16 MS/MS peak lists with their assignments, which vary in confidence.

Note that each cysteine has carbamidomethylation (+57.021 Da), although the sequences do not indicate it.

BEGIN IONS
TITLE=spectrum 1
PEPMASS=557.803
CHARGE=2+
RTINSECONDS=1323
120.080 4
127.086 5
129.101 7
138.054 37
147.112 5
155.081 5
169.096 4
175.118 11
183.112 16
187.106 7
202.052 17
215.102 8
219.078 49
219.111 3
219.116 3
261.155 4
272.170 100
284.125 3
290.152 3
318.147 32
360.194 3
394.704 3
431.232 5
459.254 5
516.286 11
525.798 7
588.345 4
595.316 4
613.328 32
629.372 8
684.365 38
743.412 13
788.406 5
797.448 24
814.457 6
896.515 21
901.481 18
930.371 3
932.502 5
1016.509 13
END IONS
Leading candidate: AM[Oxidation]VLAGPPGTGK (confidence 90%)
PTMs: oxidation on M2
Formula: C48H83N13O15S
Calculated mass: 1113.5852 Da
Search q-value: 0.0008
Fragment ions:
| m/z | ion |
|---|---|
| 147.112 | y1 |
| 459.254 | y5 |
| 613.328 | y7 |
| 684.365 | y8 |
| 797.448 | y9 |
| 896.515 | y10 |
| 219.078 | b2 |
| 318.147 | b3 |
| 431.232 | b4 |
| 129.101 | y1-H2O |
| 187.106 | y2-NH3 |
| 595.316 | y7-H2O |
| 155.081 | b2-CH4SO |
| 290.152 | a3 |
| 525.798 | p-CH4SO^2 |
| 360.194 | internal-M[Oxidation]VL |

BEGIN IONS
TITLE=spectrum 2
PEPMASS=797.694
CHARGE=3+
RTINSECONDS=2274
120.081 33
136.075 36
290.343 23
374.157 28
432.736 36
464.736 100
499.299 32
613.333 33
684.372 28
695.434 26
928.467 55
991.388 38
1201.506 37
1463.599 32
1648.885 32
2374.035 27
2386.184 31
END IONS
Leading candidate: AGYSGEHSSDPLFDPM[Oxidation]ANPNIR (confidence 90%)
PTMs: oxidation on M16
Formula: C102H151N29O36S
Calculated mass: 2390.0597 Da
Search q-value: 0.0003
Fragment ions:
| m/z | ion |
|---|---|
| 499.299 | y4 |
| 613.333 | y5 |
| 684.372 | y6 |
| 928.467 | y8 |
| 464.736 | y8^2 |
| 991.388 | b10 |
| 1201.506 | b12 |
| 1463.599 | b14 |
| 432.736 | y8-CH4SO^2 |
| 120.081 | Imm-F |
| 136.075 | Imm-Y |

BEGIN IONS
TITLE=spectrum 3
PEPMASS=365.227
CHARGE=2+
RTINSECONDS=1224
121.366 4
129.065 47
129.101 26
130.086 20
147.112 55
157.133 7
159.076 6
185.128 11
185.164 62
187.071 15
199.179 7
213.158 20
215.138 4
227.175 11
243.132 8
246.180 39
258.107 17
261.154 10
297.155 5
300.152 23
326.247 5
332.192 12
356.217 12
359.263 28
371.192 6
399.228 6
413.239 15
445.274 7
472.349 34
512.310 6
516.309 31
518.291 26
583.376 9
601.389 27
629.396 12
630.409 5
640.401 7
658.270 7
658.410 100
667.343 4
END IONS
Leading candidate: AGEILVK (confidence 90%)
PTMs: none
Formula: C33H60N8O10
Calculated mass: 728.4432 Da
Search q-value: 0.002
Fragment ions:
| m/z | ion |
|---|---|
| 147.112 | y1 |
| 246.180 | y2 |
| 359.263 | y3 |
| 472.349 | y4 |
| 601.389 | y5 |
| 658.410 | y6 |
| 129.065 | b2 |
| 258.107 | b3 |
| 371.192 | b4 |
| 129.101 | y1-H2O |
| 130.086 | y1-NH3 |
| 583.376 | y5-H2O |
| 640.401 | y6-H2O |
| 159.076 | internal-GE-CO |
| 185.164 | internal-LV-CO |
| 187.071 | internal-GE |
| 199.179 | internal-IL-CO |
| 213.158 | internal-LV |
| 215.138 | internal-EI-CO |
| 227.175 | internal-IL |
| 243.132 | internal-EI |
| 300.152 | internal-GEI |
| 356.217 | internal-EIL |
| 413.239 | internal-GEIL |

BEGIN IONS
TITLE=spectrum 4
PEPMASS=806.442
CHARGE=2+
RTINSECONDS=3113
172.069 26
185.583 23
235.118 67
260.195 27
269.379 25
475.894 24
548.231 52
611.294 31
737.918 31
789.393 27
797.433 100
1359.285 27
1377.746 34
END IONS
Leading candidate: HPEFTEANLVTLLK (confidence 60%); else anything else (confidence 40%)
Fragment ions:
| m/z | ion |
|---|---|
| 260.195 | y2 |
| 1377.746 | y12 |
| 737.918 | y13^2 |
| 235.118 | b2 |
| 611.294 | b11-H2O^2 |
| 797.433 | p-H2O^2 |

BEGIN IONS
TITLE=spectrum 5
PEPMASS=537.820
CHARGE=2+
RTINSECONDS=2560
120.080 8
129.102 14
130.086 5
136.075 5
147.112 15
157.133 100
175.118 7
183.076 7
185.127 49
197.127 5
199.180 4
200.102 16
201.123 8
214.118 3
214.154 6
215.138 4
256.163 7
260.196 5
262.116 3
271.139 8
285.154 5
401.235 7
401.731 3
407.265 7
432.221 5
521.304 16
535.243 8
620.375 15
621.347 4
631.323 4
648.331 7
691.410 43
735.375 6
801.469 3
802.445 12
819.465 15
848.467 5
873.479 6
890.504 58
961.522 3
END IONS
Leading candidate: AIAQAVNFLK (confidence 99%)
PTMs: none
Formula: C50H83N13O13
Calculated mass: 1073.6233 Da
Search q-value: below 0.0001
Fragment ions:
| m/z | ion |
|---|---|
| 147.112 | y1 |
| 260.196 | y2 |
| 407.265 | y3 |
| 521.304 | y4 |
| 620.375 | y5 |
| 691.410 | y6 |
| 819.465 | y7 |
| 890.504 | y8 |
| 185.127 | b2 |
| 256.163 | b3 |
| 129.102 | y1-H2O |
| 130.086 | y1-NH3 |
| 802.445 | y7-NH3 |
| 401.731 | y7-NH3^2 |
| 873.479 | y8-NH3 |
| 157.133 | a2 |
| 200.102 | internal-AQ |
| 214.118 | internal-VN |
| 262.116 | internal-NF |
| 271.139 | internal-AQA |
| 285.154 | internal-AVN |
| 432.221 | internal-AVNF |
| 120.080 | Imm-F |

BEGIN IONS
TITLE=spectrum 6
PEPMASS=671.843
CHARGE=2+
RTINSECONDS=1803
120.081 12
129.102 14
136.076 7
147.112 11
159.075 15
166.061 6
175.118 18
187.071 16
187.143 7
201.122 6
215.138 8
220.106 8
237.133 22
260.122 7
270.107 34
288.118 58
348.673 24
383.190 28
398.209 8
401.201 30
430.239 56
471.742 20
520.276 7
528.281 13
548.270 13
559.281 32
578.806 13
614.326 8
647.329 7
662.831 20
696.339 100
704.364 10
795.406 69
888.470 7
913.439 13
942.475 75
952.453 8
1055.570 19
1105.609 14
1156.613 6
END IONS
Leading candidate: DATLFVHEPASR (confidence 99%)
PTMs: none
Formula: C59H91N17O19
Calculated mass: 1341.6677 Da
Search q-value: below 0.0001
Fragment ions:
| m/z | ion |
|---|---|
| 175.118 | y1 |
| 430.239 | y4 |
| 559.281 | y5 |
| 696.339 | y6 |
| 348.673 | y6^2 |
| 795.406 | y7 |
| 398.209 | y7^2 |
| 942.475 | y8 |
| 471.742 | y8^2 |
| 528.281 | y9^2 |
| 1156.613 | y10 |
| 578.806 | y10^2 |
| 614.326 | y11^2 |
| 187.071 | b2 |
| 288.118 | b3 |
| 401.201 | b4 |
| 548.270 | b5 |
| 913.439 | b8 |
| 270.107 | b3-H2O |
| 383.190 | b4-H2O |
| 159.075 | a2 |
| 260.122 | a3 |
| 520.276 | a5 |
| 662.831 | p-H2O^2 |
| 187.143 | internal-TL-CO |
| 215.138 | internal-TL |
| 237.133 | internal-VH |
| 120.081 | Imm-F |

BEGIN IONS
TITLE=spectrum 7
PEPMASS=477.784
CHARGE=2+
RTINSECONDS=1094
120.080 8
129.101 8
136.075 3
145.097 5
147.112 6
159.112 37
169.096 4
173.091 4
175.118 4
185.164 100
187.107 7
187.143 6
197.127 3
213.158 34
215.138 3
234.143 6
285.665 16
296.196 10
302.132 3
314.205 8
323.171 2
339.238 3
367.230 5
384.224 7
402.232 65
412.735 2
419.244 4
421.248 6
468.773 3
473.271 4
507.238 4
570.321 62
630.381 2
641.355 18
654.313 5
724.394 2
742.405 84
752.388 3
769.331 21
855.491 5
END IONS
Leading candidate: VITAPAPGTK (confidence 99%)
PTMs: none
Formula: C43H75N11O13
Calculated mass: 953.5546 Da
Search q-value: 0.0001
Fragment ions:
| m/z | ion |
|---|---|
| 147.112 | y1 |
| 402.232 | y4 |
| 473.271 | y5 |
| 570.321 | y6 |
| 285.665 | y6^2 |
| 641.355 | y7 |
| 742.405 | y8 |
| 855.491 | y9 |
| 213.158 | b2 |
| 314.205 | b3 |
| 129.101 | y1-H2O |
| 384.224 | y4-H2O |
| 724.394 | y8-H2O |
| 419.244 | y9-H2O^2 |
| 296.196 | b3-H2O |
| 367.230 | b4-H2O |
| 185.164 | a2 |
| 468.773 | p-H2O^2 |
| 145.097 | internal-TA-CO |
| 169.096 | internal-AP |
| 173.091 | internal-TA |
| 187.143 | internal-IT-CO |
| 197.127 | internal-IT-H2O |
| 215.138 | internal-IT |
| 323.171 | internal-PAPG |

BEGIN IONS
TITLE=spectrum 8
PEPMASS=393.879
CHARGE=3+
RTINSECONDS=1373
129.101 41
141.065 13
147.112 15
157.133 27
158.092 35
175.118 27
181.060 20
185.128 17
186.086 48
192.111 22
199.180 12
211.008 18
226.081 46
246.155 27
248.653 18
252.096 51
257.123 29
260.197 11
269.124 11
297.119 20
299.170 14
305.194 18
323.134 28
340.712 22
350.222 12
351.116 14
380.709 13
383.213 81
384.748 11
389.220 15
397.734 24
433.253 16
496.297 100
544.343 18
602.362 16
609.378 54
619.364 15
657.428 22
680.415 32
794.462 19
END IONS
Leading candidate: ENAANALIHAR (confidence 99%)
PTMs: none
Formula: C49H82N18O16
Calculated mass: 1178.6156 Da
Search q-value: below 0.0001
Fragment ions:
| m/z | ion |
|---|---|
| 175.118 | y1 |
| 246.155 | y2 |
| 383.213 | y3 |
| 192.111 | y3^2 |
| 496.297 | y4 |
| 248.653 | y4^2 |
| 609.378 | y5 |
| 305.194 | y5^2 |
| 680.415 | y6 |
| 340.712 | y6^2 |
| 794.462 | y7 |
| 397.734 | y7^2 |
| 433.253 | y8^2 |
| 158.092 | y1-NH3 |
| 389.220 | y7-NH3^2 |
| 226.081 | b2-H2O |
| 297.119 | b3-H2O |
| 157.133 | internal-AL-CO |
| 185.128 | internal-AL |
| 186.086 | internal-NA |
| 257.123 | internal-NAA |
| 299.170 | internal-NAL |

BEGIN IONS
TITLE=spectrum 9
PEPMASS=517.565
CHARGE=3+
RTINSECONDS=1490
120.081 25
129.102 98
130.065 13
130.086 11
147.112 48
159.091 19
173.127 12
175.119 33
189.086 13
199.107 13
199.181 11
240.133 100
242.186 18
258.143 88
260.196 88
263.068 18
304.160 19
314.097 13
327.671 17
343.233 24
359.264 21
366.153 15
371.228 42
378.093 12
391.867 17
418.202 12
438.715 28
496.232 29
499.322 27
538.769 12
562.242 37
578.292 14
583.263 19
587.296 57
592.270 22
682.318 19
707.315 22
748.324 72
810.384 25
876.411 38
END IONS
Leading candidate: M[Oxidation]DDPTVKWEEER (confidence 99%)
PTMs: oxidation on M1
Formula: C65H99N17O25S
Calculated mass: 1549.6719 Da
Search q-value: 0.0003
Fragment ions:
| m/z | ion |
|---|---|
| 175.119 | y1 |
| 304.160 | y2 |
| 562.242 | y4 |
| 748.324 | y5 |
| 876.411 | y6 |
| 438.715 | y6^2 |
| 538.769 | y8^2 |
| 587.296 | y9^2 |
| 391.867 | y9^3 |
| 263.068 | b2 |
| 378.093 | b3 |
| 366.153 | y5-NH3^2 |
| 578.292 | y9-H2O^2 |
| 314.097 | b3-CH4SO |
| 496.232 | p-CH4SO^3 |
| 159.091 | Imm-W |

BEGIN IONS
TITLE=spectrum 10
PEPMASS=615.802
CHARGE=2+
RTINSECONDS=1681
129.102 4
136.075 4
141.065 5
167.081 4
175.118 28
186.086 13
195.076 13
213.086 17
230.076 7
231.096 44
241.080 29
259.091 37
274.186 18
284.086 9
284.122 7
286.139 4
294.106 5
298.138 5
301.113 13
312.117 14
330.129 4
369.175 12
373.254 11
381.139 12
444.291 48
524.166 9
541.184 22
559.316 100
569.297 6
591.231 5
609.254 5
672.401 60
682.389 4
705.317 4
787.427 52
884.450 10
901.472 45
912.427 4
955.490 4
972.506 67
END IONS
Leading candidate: EEANDIDAVVR (confidence 99%)
PTMs: none
Formula: C50H83N15O21
Calculated mass: 1229.5888 Da
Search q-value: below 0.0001
Fragment ions:
| m/z | ion |
|---|---|
| 175.118 | y1 |
| 274.186 | y2 |
| 373.254 | y3 |
| 444.291 | y4 |
| 559.316 | y5 |
| 672.401 | y6 |
| 787.427 | y7 |
| 901.472 | y8 |
| 972.506 | y9 |
| 259.091 | b2 |
| 330.129 | b3 |
| 884.450 | y8-NH3 |
| 241.080 | b2-H2O |
| 312.117 | b3-H2O |
| 541.184 | b5-H2O |
| 231.096 | a2 |
| 186.086 | internal-AN |
| 230.076 | internal-ND |
| 286.139 | internal-DAV |
| 301.113 | internal-AND |

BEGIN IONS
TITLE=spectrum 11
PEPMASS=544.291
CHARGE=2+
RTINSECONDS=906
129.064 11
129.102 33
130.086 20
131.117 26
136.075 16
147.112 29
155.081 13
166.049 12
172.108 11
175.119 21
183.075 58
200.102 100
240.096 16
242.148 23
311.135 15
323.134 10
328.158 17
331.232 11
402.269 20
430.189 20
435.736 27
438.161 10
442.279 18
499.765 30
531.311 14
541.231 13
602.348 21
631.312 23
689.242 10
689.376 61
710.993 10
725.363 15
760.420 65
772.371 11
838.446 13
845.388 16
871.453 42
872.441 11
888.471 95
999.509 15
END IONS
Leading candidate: AQQASAEAALK (confidence 99%)
PTMs: none
Formula: C45H78N14O17
Calculated mass: 1086.5669 Da
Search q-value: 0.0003
Fragment ions:
| m/z | ion |
|---|---|
| 147.112 | y1 |
| 331.232 | y3 |
| 402.269 | y4 |
| 531.311 | y5 |
| 602.348 | y6 |
| 689.376 | y7 |
| 760.420 | y8 |
| 888.471 | y9 |
| 200.102 | b2 |
| 328.158 | b3 |
| 129.102 | y1-H2O |
| 130.086 | y1-NH3 |
| 871.453 | y9-NH3 |
| 435.736 | y9-H2O^2 |
| 999.509 | y10-NH3 |
| 499.765 | y10-H2O^2 |
| 183.075 | b2-NH3 |
| 311.135 | b3-NH3 |
| 172.108 | a2 |

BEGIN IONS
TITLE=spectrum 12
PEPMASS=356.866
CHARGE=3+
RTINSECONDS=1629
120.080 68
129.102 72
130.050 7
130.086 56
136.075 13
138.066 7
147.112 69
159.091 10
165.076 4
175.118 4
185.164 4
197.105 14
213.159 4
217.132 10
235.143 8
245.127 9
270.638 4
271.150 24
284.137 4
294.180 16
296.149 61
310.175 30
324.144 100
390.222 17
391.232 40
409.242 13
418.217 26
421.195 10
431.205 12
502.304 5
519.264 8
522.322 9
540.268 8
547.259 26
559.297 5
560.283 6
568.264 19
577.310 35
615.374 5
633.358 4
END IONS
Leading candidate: RNFEIVYK (confidence 99%)
PTMs: none
Formula: C50H77N13O13
Calculated mass: 1067.5764 Da
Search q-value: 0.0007
Fragment ions:
| m/z | ion |
|---|---|
| 147.112 | y1 |
| 310.175 | y2 |
| 409.242 | y3 |
| 522.322 | y4 |
| 271.150 | b2 |
| 418.217 | b3 |
| 547.259 | b4 |
| 129.102 | y1-H2O |
| 130.086 | y1-NH3 |
| 391.232 | y3-H2O |
| 633.358 | y5-H2O |
| 390.222 | a3 |
| 519.264 | a4 |
| 185.164 | internal-IV-CO |
| 213.159 | internal-IV |
| 120.080 | Imm-F |
| 136.075 | Imm-Y |

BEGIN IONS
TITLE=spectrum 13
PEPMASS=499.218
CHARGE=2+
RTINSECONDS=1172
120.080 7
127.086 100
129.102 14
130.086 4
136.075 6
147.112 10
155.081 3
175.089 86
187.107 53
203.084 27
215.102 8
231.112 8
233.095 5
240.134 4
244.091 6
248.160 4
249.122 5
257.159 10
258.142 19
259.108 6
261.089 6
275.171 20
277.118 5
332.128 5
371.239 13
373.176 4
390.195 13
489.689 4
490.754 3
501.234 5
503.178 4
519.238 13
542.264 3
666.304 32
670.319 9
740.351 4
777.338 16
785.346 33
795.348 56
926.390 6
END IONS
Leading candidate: AMEFEDQK (confidence 99%)
PTMs: none
Formula: C42H64N10O16S
Calculated mass: 996.4222 Da
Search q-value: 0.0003
Fragment ions:
| m/z | ion |
|---|---|
| 147.112 | y1 |
| 275.171 | y2 |
| 390.195 | y3 |
| 519.238 | y4 |
| 666.304 | y5 |
| 795.348 | y6 |
| 926.390 | y7 |
| 203.084 | b2 |
| 332.128 | b3 |
| 129.102 | y1-H2O |
| 130.086 | y1-NH3 |
| 257.159 | y2-H2O |
| 258.142 | y2-NH3 |
| 501.234 | y4-H2O |
| 777.338 | y6-H2O |
| 175.089 | a2 |
| 233.095 | internal-ME-CO |
| 244.091 | internal-DQ |
| 249.122 | internal-EF-CO |
| 259.108 | internal-EF-H2O |
| 261.089 | internal-ME |
| 277.118 | internal-EF |
| 120.080 | Imm-F |

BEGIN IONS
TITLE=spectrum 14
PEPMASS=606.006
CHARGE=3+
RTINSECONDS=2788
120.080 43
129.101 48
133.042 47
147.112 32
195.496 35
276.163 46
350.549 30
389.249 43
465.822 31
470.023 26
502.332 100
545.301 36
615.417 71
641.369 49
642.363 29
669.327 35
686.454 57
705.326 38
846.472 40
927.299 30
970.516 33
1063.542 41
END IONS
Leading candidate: KLSPSQISECALLLTR (confidence 90%)
PTMs: only the fixed ones
Formula: C78H138N22O25S
Calculated mass: 1814.9924 Da
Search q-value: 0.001
Fragment ions:
| m/z | ion |
|---|---|
| 276.163 | y2 |
| 389.249 | y3 |
| 502.332 | y4 |
| 615.417 | y5 |
| 686.454 | y6 |
| 970.516 | b9 |
| 133.042 | Imm-C(cam) |

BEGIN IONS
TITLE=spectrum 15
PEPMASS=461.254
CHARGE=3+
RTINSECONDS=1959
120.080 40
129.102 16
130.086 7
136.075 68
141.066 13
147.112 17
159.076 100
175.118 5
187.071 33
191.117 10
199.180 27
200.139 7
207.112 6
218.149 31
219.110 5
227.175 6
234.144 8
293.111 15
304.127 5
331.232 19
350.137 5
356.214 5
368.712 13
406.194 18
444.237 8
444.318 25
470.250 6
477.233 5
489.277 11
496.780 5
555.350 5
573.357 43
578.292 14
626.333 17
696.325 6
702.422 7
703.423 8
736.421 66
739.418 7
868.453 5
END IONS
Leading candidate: LLTDAELHSLNR (confidence 90%)
PTMs: none
Formula: C59H100N18O20
Calculated mass: 1380.7361 Da
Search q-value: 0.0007
Fragment ions:
| m/z | ion |
|---|---|
| 175.118 | y1 |
| 489.277 | y4 |
| 626.333 | y5 |
| 739.418 | y6 |
| 868.453 | y7 |
| 470.250 | y8^2 |
| 578.292 | y10^2 |
| 227.175 | b2 |
| 199.180 | a2 |

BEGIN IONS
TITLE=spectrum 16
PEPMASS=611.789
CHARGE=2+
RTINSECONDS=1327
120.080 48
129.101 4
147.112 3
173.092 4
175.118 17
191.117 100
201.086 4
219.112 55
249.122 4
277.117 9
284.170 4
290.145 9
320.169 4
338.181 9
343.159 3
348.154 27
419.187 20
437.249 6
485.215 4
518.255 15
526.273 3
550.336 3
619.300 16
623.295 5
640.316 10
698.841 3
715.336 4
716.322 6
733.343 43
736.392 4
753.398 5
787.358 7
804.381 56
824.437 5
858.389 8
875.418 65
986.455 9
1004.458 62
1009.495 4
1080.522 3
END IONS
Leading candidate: AFEAANTVEDR (confidence 99%)
PTMs: none
Formula: C51H79N15O20
Calculated mass: 1221.5626 Da
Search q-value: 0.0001
Fragment ions:
| m/z | ion |
|---|---|
| 175.118 | y1 |
| 290.145 | y2 |
| 518.255 | y4 |
| 619.300 | y5 |
| 733.343 | y6 |
| 875.418 | y8 |
| 1004.458 | y9 |
| 219.112 | b2 |
| 348.154 | b3 |
| 419.187 | b4 |
| 804.381 | b8 |
| 715.336 | y6-H2O |
| 716.322 | y6-NH3 |
| 858.389 | y8-NH3 |
| 986.455 | y9-H2O |
| 787.358 | b8-NH3 |
| 191.117 | a2 |
| 173.092 | internal-EA-CO |
| 201.086 | internal-EA |
| 249.122 | internal-FE-CO |
| 277.117 | internal-FE |
| 120.080 | Imm-F |

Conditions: The origin of the sample is Caenorhabditis elegans. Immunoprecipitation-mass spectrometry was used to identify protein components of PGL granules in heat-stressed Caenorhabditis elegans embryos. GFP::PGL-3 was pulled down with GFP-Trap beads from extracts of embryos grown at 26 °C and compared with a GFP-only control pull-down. Sample conditions: material: embryos; treatment: heat stress (26 °C); extract: GFP-Trap immunoprecipitation. enzyme=trypsin. Instrument and fragmentation method: Orbitrap Exploris 480, HCD.